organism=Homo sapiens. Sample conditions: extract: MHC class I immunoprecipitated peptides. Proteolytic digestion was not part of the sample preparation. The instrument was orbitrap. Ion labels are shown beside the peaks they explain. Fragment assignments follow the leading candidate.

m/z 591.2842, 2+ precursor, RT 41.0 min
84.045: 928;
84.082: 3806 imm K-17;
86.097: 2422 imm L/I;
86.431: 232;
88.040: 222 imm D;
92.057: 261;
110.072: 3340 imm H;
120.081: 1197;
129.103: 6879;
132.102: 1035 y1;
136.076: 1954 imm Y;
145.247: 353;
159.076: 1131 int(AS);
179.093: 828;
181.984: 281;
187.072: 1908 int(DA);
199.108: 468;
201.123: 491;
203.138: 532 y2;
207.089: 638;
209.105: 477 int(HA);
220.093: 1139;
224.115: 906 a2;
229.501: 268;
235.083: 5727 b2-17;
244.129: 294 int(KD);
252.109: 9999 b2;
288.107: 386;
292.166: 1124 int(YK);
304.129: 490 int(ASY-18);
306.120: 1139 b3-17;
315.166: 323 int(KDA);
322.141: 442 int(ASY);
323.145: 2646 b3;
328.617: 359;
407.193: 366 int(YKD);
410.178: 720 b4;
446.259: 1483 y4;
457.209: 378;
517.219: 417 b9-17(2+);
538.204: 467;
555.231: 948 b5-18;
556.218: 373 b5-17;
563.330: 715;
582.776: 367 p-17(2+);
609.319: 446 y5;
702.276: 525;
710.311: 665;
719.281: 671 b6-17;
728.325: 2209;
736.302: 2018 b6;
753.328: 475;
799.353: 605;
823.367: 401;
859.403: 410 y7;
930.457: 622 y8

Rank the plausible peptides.
1) NHASYYKDAL 99%

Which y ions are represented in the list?
y1, y2, y4, y5, y7 and y8.

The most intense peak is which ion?
Peak m/z 252.109 -> b2: the first 2 residues (NH), charge 1+.